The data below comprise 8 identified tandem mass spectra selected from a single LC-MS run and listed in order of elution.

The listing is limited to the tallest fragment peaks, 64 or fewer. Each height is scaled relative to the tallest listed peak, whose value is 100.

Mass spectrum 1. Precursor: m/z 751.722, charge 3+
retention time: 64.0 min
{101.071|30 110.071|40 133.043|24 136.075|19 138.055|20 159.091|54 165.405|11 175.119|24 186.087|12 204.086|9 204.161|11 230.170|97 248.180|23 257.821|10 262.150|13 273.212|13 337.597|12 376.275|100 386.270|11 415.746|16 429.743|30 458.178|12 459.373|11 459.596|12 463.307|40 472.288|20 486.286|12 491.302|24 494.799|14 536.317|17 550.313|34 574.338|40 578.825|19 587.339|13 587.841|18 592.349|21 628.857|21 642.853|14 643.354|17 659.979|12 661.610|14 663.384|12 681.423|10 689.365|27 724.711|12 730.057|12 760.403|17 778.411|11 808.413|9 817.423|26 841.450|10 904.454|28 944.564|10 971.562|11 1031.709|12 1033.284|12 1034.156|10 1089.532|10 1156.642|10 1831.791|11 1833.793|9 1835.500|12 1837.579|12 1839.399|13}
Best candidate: [TMT6plex]-RLQAC[Carbamidomethyl]LQGQSGADM[Oxidation]DK[TMT6plex] via the M+1 peak
How sure: secure
Could also be: n/a
Mods: a TMT 6/10/11-plex tag on the N-terminus, carbamidomethylation on C5, oxidation on M14 and a TMT 6/10/11-plex tag on K16 | Calculated monoisotopic mass: 2251.1455 Da | Cleavages seen: 8 of 15 | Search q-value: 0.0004 | Order not shown by the fragments: L2-C5, S10-M14
Marked peaks:
{101.071|30(immonium Q) 110.071|40(n/a) 133.043|24(immonium C(cam)) 136.075|19(n/a) 138.055|20(n/a) 159.091|54(n/a) 165.405|11(n/a) 175.119|24(n/a) 186.087|12(n/a) 204.086|9(n/a) 204.161|11(n/a) 230.170|97(whole tag) 248.180|23(n/a) 257.821|10(n/a) 262.150|13(n/a) 273.212|13(n/a) 337.597|12(n/a) 376.275|100(y1) 386.270|11(b1) 415.746|16(n/a) 429.743|30(b5^2) 458.178|12(n/a) 459.373|11(n/a) 459.596|12(n/a) 463.307|40(n/a) 472.288|20(n/a) 486.286|12(b6^2) 491.302|24(y2) 494.799|14(n/a) 536.317|17(n/a) 550.313|34(b7^2) 574.338|40(y3-CH4SO) 578.825|19(b8^2) 587.339|13(n/a) 587.841|18(n/a) 592.349|21(n/a) 628.857|21(n/a) 642.853|14(b9^2) 643.354|17(b9^2 iso1) 659.979|12(n/a) 661.610|14(n/a) 663.384|12(n/a) 681.423|10(b4-NH3) 689.365|27(y4-CH4SO) 724.711|12(n/a) 730.057|12(prec-CH4SO^3) 760.403|17(y5-CH4SO) 778.411|11(n/a) 808.413|9(n/a) 817.423|26(y6-CH4SO) 841.450|10(b5-NH3) 904.454|28(y7-CH4SO) 944.564|10(n/a) 971.562|11(b6) 1031.709|12(n/a) 1033.284|12(n/a) 1034.156|10(n/a) 1089.532|10(y9-CH4SO) 1156.642|10(b8) 1831.791|11(n/a) 1833.793|9(n/a) 1835.500|12(n/a) 1837.579|12(n/a) 1839.399|13(n/a)}

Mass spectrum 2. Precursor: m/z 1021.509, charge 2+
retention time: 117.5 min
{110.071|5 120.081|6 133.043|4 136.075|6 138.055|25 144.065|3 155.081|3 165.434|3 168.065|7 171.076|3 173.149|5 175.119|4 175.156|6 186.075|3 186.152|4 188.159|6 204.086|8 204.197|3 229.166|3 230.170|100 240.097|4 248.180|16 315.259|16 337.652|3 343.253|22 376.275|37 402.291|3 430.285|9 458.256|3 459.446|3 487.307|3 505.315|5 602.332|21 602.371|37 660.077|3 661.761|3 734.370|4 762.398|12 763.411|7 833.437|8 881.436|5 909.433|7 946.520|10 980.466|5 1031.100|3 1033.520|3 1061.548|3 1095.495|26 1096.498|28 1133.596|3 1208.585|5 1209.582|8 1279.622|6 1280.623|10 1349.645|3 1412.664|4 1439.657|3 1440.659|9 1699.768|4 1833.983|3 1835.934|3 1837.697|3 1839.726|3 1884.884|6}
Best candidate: [TMT6plex]-LSGDC[Carbamidomethyl]FADLAC[Carbamidomethyl]PEK[TMT6plex] via the M+1 peak
How sure: secure
Could also be: n/a
Mods: a TMT 6/10/11-plex tag on the N-terminus, carbamidomethylation on C5, carbamidomethylation on C11 and a TMT 6/10/11-plex tag on K14 | Calculated monoisotopic mass: 2040.0062 Da | Cleavages seen: 12 of 13 | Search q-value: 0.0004 | Order not shown by the fragments: C5-F6
Marked peaks:
{110.071|5(n/a) 120.081|6(immonium F) 133.043|4(immonium C(cam)) 136.075|6(n/a) 138.055|25(n/a) 144.065|3(n/a) 155.081|3(n/a) 165.434|3(n/a) 168.065|7(n/a) 171.076|3(n/a) 173.149|5(n/a) 175.119|4(n/a) 175.156|6(n/a) 186.075|3(n/a) 186.152|4(n/a) 188.159|6(n/a) 204.086|8(n/a) 204.197|3(n/a) 229.166|3(n/a) 230.170|100(whole tag) 240.097|4(n/a) 248.180|16(n/a) 315.259|16(a1) 337.652|3(n/a) 343.253|22(b1) 376.275|37(y1) 402.291|3(a2) 430.285|9(b2) 458.256|3(n/a) 459.446|3(n/a) 487.307|3(b3) 505.315|5(y2) 602.332|21(b4) 602.371|37(y3) 660.077|3(n/a) 661.761|3(n/a) 734.370|4(n/a) 762.398|12(y4) 763.411|7(n/a) 833.437|8(y5) 881.436|5(a6) 909.433|7(b6) 946.520|10(y6) 980.466|5(b7) 1031.100|3(n/a) 1033.520|3(n/a) 1061.548|3(y7) 1095.495|26(b8) 1096.498|28(b8 iso1) 1133.596|3(n/a) 1208.585|5(b9) 1209.582|8(b9 iso1) 1279.622|6(b10) 1280.623|10(b10 iso1) 1349.645|3(n/a) 1412.664|4(n/a) 1439.657|3(b11) 1440.659|9(b11 iso1) 1699.768|4(n/a) 1833.983|3(n/a) 1835.934|3(n/a) 1837.697|3(n/a) 1839.726|3(n/a) 1884.884|6(n/a)}

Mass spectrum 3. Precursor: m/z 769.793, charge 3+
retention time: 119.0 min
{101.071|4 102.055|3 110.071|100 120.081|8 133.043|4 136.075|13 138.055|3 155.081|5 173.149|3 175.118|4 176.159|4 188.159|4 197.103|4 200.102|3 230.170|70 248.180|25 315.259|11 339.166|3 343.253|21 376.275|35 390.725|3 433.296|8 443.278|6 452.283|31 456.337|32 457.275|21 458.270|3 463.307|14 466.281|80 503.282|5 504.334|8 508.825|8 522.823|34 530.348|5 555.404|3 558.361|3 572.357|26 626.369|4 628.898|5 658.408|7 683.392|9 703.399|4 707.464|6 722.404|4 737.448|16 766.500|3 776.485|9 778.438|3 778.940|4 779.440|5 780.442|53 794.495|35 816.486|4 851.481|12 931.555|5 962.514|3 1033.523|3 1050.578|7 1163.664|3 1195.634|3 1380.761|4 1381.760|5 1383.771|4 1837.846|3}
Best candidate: [TMT6plex]-LLPPGSHIVIAQAPGYSK[TMT6plex] via the M+1 peak
How sure: secure
Could also be: n/a
Mods: a TMT 6/10/11-plex tag on the N-terminus and a TMT 6/10/11-plex tag on K18 | Calculated monoisotopic mass: 2305.3564 Da | Cleavages seen: 14 of 17 | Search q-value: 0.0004 | Order not shown by the fragments: P3-G5, A11-Q12
Marked peaks:
{101.071|4(immonium Q) 102.055|3(n/a) 110.071|100(immonium H) 120.081|8(n/a) 133.043|4(n/a) 136.075|13(immonium Y) 138.055|3(n/a) 155.081|5(int(PG)) 173.149|3(n/a) 175.118|4(n/a) 176.159|4(n/a) 188.159|4(n/a) 197.103|4(n/a) 200.102|3(int(AQ)) 230.170|70(whole tag) 248.180|25(n/a) 315.259|11(a1) 339.166|3(int(PPGS)) 343.253|21(b1) 376.275|35(y1) 390.725|3(y5^2) 433.296|8(n/a) 443.278|6(n/a) 452.283|31(n/a) 456.337|32(b2) 457.275|21(b7-H2O^2) 458.270|3(n/a) 463.307|14(y2) 466.281|80(b7^2) 503.282|5(n/a) 504.334|8(n/a) 508.825|8(n/a) 522.823|34(b8^2) 530.348|5(n/a) 555.404|3(n/a) 558.361|3(n/a) 572.357|26(b9^2) 626.369|4(y3) 628.898|5(b10^2) 658.408|7(n/a) 683.392|9(y4) 703.399|4(n/a) 707.464|6(b5) 722.404|4(n/a) 737.448|16(n/a) 766.500|3(a6) 776.485|9(b6-H2O) 778.438|3(n/a) 778.940|4(n/a) 779.440|5(n/a) 780.442|53(y5) 794.495|35(b6) 816.486|4(n/a) 851.481|12(y6) 931.555|5(b7) 962.514|3(y7-NH3) 1033.523|3(n/a) 1050.578|7(y8) 1163.664|3(y9) 1195.634|3(n/a) 1380.761|4(n/a) 1381.760|5(n/a) 1383.771|4(n/a) 1837.846|3(n/a)}

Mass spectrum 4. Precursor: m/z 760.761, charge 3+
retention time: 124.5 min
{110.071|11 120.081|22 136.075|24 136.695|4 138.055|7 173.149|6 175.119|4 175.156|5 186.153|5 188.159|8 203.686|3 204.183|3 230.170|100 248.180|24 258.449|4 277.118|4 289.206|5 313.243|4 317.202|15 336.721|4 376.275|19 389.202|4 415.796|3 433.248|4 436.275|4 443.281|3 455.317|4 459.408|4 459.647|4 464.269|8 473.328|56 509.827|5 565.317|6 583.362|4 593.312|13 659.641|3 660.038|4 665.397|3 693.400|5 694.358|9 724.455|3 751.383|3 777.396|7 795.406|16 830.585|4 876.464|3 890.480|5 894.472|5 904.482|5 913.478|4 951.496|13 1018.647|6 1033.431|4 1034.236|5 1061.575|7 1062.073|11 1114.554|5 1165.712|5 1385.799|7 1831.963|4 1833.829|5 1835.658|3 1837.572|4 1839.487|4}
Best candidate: [TMT6plex]-SFETTVGYFGMK[TMT6plex]PK[TMT6plex] via the M+1 peak
How sure: secure
Could also be: n/a
Mods: a TMT 6/10/11-plex tag on the N-terminus, a TMT 6/10/11-plex tag on K12 and a TMT 6/10/11-plex tag on K14 | Calculated monoisotopic mass: 2278.2640 Da | Cleavages seen: 12 of 13 | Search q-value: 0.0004 | Order not shown by the fragments: G10-M11
Marked peaks:
{110.071|11(n/a) 120.081|22(immonium F) 136.075|24(immonium Y) 136.695|4(n/a) 138.055|7(n/a) 173.149|6(n/a) 175.119|4(n/a) 175.156|5(n/a) 186.153|5(n/a) 188.159|8(n/a) 203.686|3(n/a) 204.183|3(n/a) 230.170|100(whole tag) 248.180|24(n/a) 258.449|4(n/a) 277.118|4(int(FE)) 289.206|5(a1) 313.243|4(n/a) 317.202|15(b1) 336.721|4(n/a) 376.275|19(y1) 389.202|4(n/a) 415.796|3(y3^2) 433.248|4(n/a) 436.275|4(a2) 443.281|3(n/a) 455.317|4(y2-H2O) 459.408|4(n/a) 459.647|4(n/a) 464.269|8(b2) 473.328|56(y2) 509.827|5(y5^2) 565.317|6(a3) 583.362|4(y6^2) 593.312|13(b3) 659.641|3(n/a) 660.038|4(n/a) 665.397|3(n/a) 693.400|5(y8^2) 694.358|9(b4) 724.455|3(n/a) 751.383|3(n/a) 777.396|7(b5-H2O) 795.406|16(b5) 830.585|4(y3) 876.464|3(b6-H2O) 890.480|5(n/a) 894.472|5(b6) 904.482|5(n/a) 913.478|4(n/a) 951.496|13(b7) 1018.647|6(y5) 1033.431|4(n/a) 1034.236|5(n/a) 1061.575|7(n/a) 1062.073|11(n/a) 1114.554|5(b8) 1165.712|5(y6) 1385.799|7(y8) 1831.963|4(n/a) 1833.829|5(n/a) 1835.658|3(n/a) 1837.572|4(n/a) 1839.487|4(n/a)}

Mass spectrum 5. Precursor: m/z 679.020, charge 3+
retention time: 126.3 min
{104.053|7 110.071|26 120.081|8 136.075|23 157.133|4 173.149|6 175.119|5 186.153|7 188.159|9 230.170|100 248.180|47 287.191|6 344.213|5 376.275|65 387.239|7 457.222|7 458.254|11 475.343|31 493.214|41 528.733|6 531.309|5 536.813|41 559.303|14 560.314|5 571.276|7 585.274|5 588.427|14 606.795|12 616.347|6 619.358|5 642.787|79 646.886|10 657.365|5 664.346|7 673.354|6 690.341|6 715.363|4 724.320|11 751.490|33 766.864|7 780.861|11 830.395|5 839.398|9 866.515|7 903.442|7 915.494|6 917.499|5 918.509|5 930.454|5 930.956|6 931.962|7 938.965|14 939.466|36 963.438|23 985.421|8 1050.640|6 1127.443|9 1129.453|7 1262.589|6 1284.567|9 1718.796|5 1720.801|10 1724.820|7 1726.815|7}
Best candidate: [TMT6plex]-GGNTMTGDAIDYLVK[TMT6plex] plus a sodium ion in place of a proton (+21.982 Da), site not determined
How sure: probable
Could also be: n/a
Marked peaks:
{104.053|7(immonium M) 110.071|26(n/a) 120.081|8(n/a) 136.075|23(immonium Y) 157.133|4(n/a) 173.149|6(n/a) 175.119|5(n/a) 186.153|7(n/a) 188.159|9(n/a) 230.170|100(whole tag) 248.180|47(n/a) 287.191|6(b1) 344.213|5(b2) 376.275|65(y1) 387.239|7(n/a) 457.222|7(n/a) 458.254|11(b3) 475.343|31(y2) 493.214|41(n/a) 528.733|6(n/a) 531.309|5(a4) 536.813|41(n/a) 559.303|14(b4) 560.314|5(n/a) 571.276|7(n/a) 585.274|5(n/a) 588.427|14(y3) 606.795|12(n/a) 616.347|6(n/a) 619.358|5(n/a) 642.787|79(n/a) 646.886|10(n/a) 657.365|5(n/a) 664.346|7(n/a) 673.354|6(y10^2) 690.341|6(b5) 715.363|4(n/a) 724.320|11(n/a) 751.490|33(y4) 766.864|7(n/a) 780.861|11(n/a) 830.395|5(b7-H2O) 839.398|9(n/a) 866.515|7(y5) 903.442|7(n/a) 915.494|6(n/a) 917.499|5(n/a) 918.509|5(n/a) 930.454|5(n/a) 930.956|6(n/a) 931.962|7(n/a) 938.965|14(n/a) 939.466|36(n/a) 963.438|23(n/a) 985.421|8(b8) 1050.640|6(y7) 1127.443|9(n/a) 1129.453|7(n/a) 1262.589|6(n/a) 1284.567|9(b11) 1718.796|5(n/a) 1720.801|10(n/a) 1724.820|7(n/a) 1726.815|7(n/a)}

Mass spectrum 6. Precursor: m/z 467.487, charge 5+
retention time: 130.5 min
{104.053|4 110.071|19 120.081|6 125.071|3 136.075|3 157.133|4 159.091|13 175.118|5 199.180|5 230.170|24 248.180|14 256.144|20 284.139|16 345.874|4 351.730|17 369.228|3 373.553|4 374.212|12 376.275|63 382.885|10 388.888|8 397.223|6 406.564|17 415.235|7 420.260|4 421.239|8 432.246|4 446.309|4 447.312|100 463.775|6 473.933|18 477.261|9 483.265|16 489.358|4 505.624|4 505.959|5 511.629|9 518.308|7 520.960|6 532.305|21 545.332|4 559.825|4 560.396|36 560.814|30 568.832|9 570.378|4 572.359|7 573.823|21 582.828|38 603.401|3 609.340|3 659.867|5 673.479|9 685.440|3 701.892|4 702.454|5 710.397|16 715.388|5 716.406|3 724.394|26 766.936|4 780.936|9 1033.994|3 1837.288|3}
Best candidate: [TMT6plex]-K[TMT6plex]DHSHTPWIVIIAK[TMT6plex] via the M+1 peak
How sure: secure
Could also be: n/a
Mods: a TMT 6/10/11-plex tag on the N-terminus, a TMT 6/10/11-plex tag on K1 and a TMT 6/10/11-plex tag on K14 | Calculated monoisotopic mass: 2331.4036 Da | Cleavages seen: 12 of 13 | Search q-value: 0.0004 | Order not shown by the fragments: K1-D2
Marked peaks:
{104.053|4(n/a) 110.071|19(immonium H) 120.081|6(n/a) 125.071|3(n/a) 136.075|3(n/a) 157.133|4(n/a) 159.091|13(immonium W) 175.118|5(n/a) 199.180|5(n/a) 230.170|24(whole tag) 248.180|14(n/a) 256.144|20(int(PW-CO)) 284.139|16(int(PW)) 345.874|4(n/a) 351.730|17(b2^2) 369.228|3(n/a) 373.553|4(n/a) 374.212|12(n/a) 376.275|63(y1) 382.885|10(n/a) 388.888|8(b6^3) 397.223|6(int(PWI)) 406.564|17(n/a) 415.235|7(n/a) 420.260|4(b3^2) 421.239|8(b7^3) 432.246|4(n/a) 446.309|4(n/a) 447.312|100(y2) 463.775|6(b4^2) 473.933|18(n/a) 477.261|9(n/a) 483.265|16(b8^3) 489.358|4(n/a) 505.624|4(n/a) 505.959|5(n/a) 511.629|9(n/a) 518.308|7(n/a) 520.960|6(b9^3) 532.305|21(b5^2) 545.332|4(n/a) 559.825|4(n/a) 560.396|36(y3) 560.814|30(n/a) 568.832|9(n/a) 570.378|4(n/a) 572.359|7(n/a) 573.823|21(b6-H2O^2) 582.828|38(b6^2) 603.401|3(n/a) 609.340|3(n/a) 659.867|5(n/a) 673.479|9(y4) 685.440|3(n/a) 701.892|4(n/a) 702.454|5(b2) 710.397|16(n/a) 715.388|5(b8-H2O^2) 716.406|3(n/a) 724.394|26(b8^2) 766.936|4(n/a) 780.936|9(b9^2) 1033.994|3(n/a) 1837.288|3(n/a)}

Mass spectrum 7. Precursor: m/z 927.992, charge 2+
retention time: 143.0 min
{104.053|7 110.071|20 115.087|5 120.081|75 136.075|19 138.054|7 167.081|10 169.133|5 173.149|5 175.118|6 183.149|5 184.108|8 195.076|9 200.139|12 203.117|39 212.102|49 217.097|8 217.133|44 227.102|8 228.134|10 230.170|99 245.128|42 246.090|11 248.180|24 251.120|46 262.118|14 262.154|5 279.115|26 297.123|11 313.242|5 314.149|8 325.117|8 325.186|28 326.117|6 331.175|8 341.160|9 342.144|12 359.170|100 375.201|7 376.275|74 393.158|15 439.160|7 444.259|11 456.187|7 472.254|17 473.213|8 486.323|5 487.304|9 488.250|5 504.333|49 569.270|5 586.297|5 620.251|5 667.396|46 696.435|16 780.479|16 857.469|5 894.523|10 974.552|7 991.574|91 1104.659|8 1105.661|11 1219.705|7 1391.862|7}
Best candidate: FMNPFNLPNLYQK[TMT6plex]
How sure: secure
Could also be: n/a
Mods: a TMT 6/10/11-plex tag on K13 | Calculated monoisotopic mass: 1853.9701 Da | Cleavages seen: 9 of 12 | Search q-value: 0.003 | Order not shown by the fragments: F1-M2, P4-N6
Marked peaks:
{104.053|7(immonium M) 110.071|20(n/a) 115.087|5(n/a) 120.081|75(immonium F) 136.075|19(immonium Y) 138.054|7(n/a) 167.081|10(n/a) 169.133|5(n/a) 173.149|5(n/a) 175.118|6(n/a) 183.149|5(n/a) 184.108|8(n/a) 195.076|9(n/a) 200.139|12(n/a) 203.117|39(n/a) 212.102|49(n/a) 217.097|8(n/a) 217.133|44(n/a) 227.102|8(n/a) 228.134|10(n/a) 230.170|99(whole tag) 245.128|42(n/a) 246.090|11(n/a) 248.180|24(n/a) 251.120|46(a2) 262.118|14(n/a) 262.154|5(n/a) 279.115|26(b2) 297.123|11(n/a) 313.242|5(n/a) 314.149|8(n/a) 325.117|8(n/a) 325.186|28(int(NLP)) 326.117|6(n/a) 331.175|8(n/a) 341.160|9(n/a) 342.144|12(n/a) 359.170|100(int(NPF)) 375.201|7(int(FNL)) 376.275|74(y1) 393.158|15(b3) 439.160|7(n/a) 444.259|11(n/a) 456.187|7(n/a) 472.254|17(int(PFNL)) 473.213|8(int(NPFN)) 486.323|5(y2-H2O) 487.304|9(y2-NH3) 488.250|5(int(PNLY)) 504.333|49(y2) 569.270|5(n/a) 586.297|5(n/a) 620.251|5(b5-NH3) 667.396|46(y3) 696.435|16(n/a) 780.479|16(y4) 857.469|5(n/a) 894.523|10(y5) 974.552|7(y6-NH3) 991.574|91(y6) 1104.659|8(y7) 1105.661|11(y7 iso1) 1219.705|7(n/a) 1391.862|7(n/a)}

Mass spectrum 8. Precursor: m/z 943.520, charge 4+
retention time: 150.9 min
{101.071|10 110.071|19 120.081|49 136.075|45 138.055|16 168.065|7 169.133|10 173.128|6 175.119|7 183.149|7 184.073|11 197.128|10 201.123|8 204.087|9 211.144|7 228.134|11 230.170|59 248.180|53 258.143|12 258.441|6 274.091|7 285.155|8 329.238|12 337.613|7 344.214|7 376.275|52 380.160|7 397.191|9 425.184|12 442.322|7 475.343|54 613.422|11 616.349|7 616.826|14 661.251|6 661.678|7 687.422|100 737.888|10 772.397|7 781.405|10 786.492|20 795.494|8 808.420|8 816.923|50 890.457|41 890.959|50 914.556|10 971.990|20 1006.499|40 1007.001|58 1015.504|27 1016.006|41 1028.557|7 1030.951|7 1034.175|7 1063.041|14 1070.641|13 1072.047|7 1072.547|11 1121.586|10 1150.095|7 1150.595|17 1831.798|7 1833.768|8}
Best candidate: [TMT6plex]-ASLDRPFTDLESAFYSIVGLSSLGVQVPDVK[TMT6plex] via the M+2 peak
How sure: secure
Could also be: n/a
Mods: a TMT 6/10/11-plex tag on the N-terminus and a TMT 6/10/11-plex tag on K31 | Calculated monoisotopic mass: 3768.0391 Da | Cleavages seen: 17 of 30 | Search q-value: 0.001 | Order not shown by the fragments: A1-D4, R5-D9, L10-E11, L20-L23, G24-V25, P28-D29
Marked peaks:
{101.071|10(immonium Q) 110.071|19(n/a) 120.081|49(immonium F) 136.075|45(immonium Y) 138.055|16(n/a) 168.065|7(n/a) 169.133|10(int(VP-CO)) 173.128|6(int(SL-CO)) 175.119|7(n/a) 183.149|7(n/a) 184.073|11(n/a) 197.128|10(int(VP)) 201.123|8(int(SL)) 204.087|9(n/a) 211.144|7(n/a) 228.134|11(int(VQ)) 230.170|59(whole tag) 248.180|53(n/a) 258.143|12(int(GLS)) 258.441|6(n/a) 274.091|7(n/a) 285.155|8(int(GVQ)) 329.238|12(n/a) 337.613|7(n/a) 344.214|7(y4^2) 376.275|52(y1) 380.160|7(n/a) 397.191|9(n/a) 425.184|12(n/a) 442.322|7(n/a) 475.343|54(y2) 613.422|11(n/a) 616.349|7(b4) 616.826|14(b9^2) 661.251|6(n/a) 661.678|7(n/a) 687.422|100(y4) 737.888|10(b11^2) 772.397|7(b12-H2O^2) 781.405|10(b12^2) 786.492|20(y5) 795.494|8(n/a) 808.420|8(n/a) 816.923|50(b13^2) 890.457|41(b14^2) 890.959|50(b14^2 iso1) 914.556|10(y6) 971.990|20(b15^2) 1006.499|40(b16-H2O^2) 1007.001|58(b16-NH3^2) 1015.504|27(b16^2) 1016.006|41(b16^2 iso1) 1028.557|7(n/a) 1030.951|7(n/a) 1034.175|7(n/a) 1063.041|14(b17-H2O^2) 1070.641|13(y8) 1072.047|7(b17^2) 1072.547|11(b17^2 iso1) 1121.586|10(b18^2) 1150.095|7(b19^2) 1150.595|17(b19^2 iso1) 1831.798|7(n/a) 1833.768|8(n/a)}

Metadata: Taxon: Mus musculus. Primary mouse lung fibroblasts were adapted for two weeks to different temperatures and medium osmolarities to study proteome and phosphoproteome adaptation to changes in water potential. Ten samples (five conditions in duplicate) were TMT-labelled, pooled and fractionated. Lysis in urea, Lys-C/trypsin digestion, TMT10plex labelling, pooled, basic pH reverse-phase fractionation into 18 fractions, nanoLC-MS/MS on Q Exactive Plus, data-dependent acquisition. Conditions of this sample: material: primary lung fibroblasts; tmt channels: control, hypoosmotic, hyperosmotic, low temperature, high temperature (duplicates) mixed in one run. Protein cleavage by trypsin. Frag. method: HCD.